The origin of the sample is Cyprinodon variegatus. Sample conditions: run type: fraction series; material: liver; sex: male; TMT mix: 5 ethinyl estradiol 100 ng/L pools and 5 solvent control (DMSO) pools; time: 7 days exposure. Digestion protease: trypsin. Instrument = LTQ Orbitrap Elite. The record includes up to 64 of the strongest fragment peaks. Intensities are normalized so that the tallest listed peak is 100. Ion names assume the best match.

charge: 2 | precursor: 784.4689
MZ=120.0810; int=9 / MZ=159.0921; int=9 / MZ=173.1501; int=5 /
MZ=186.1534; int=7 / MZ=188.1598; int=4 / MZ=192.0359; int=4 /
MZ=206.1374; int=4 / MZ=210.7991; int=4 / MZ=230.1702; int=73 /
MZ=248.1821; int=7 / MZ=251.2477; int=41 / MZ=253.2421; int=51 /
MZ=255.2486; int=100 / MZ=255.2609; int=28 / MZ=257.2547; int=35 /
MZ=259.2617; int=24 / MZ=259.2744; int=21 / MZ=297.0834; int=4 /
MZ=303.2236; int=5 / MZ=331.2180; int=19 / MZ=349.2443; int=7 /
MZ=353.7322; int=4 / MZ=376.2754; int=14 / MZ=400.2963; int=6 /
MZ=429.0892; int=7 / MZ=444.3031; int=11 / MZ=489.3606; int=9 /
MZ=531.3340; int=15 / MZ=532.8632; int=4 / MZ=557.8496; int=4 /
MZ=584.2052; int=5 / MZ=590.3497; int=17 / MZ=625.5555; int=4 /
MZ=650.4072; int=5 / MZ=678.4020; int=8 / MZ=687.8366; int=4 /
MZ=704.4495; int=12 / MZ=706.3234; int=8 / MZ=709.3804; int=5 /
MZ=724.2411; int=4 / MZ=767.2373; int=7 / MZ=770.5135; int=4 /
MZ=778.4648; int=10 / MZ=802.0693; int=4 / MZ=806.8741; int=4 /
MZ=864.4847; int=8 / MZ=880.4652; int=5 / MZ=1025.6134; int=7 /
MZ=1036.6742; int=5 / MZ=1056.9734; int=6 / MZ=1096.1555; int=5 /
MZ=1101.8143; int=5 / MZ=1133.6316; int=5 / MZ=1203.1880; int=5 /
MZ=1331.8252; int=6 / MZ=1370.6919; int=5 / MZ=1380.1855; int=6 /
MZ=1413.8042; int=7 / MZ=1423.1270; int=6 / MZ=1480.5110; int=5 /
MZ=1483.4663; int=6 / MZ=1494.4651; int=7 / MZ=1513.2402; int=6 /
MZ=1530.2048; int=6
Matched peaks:
- 376.2754: y(1)+
- 489.3606: y(2)+
- 704.4495: y(4)+
- 331.2180: b(1)+
- 444.3031: b(2)+
- 531.3340: b(3)+
- 678.4020: b(4)+
- 864.4847: b(5)+
- 303.2236: a(1)+
- 650.4072: a(4)+
- 120.0810: immonium F
- 159.0921: immonium W
- 230.1702: whole tag
Suggested sequence: [+229.1629]-TLSFWSQIK[+229.1629]
P(correct): 0.99
Modified residues: a TMT 6/10/11-plex tag on the N-terminus and a TMT 6/10/11-plex tag on K9 | Molecular formula: C69[13C]8H120N14[15N]2O18 | Matched intensity: 26% | Source protein: GDP-mannose pyrophosphorylase Aa (A0A3Q2FJ86) | Protein positions: 243-251 | Measured neutral mass: 1566.923 Da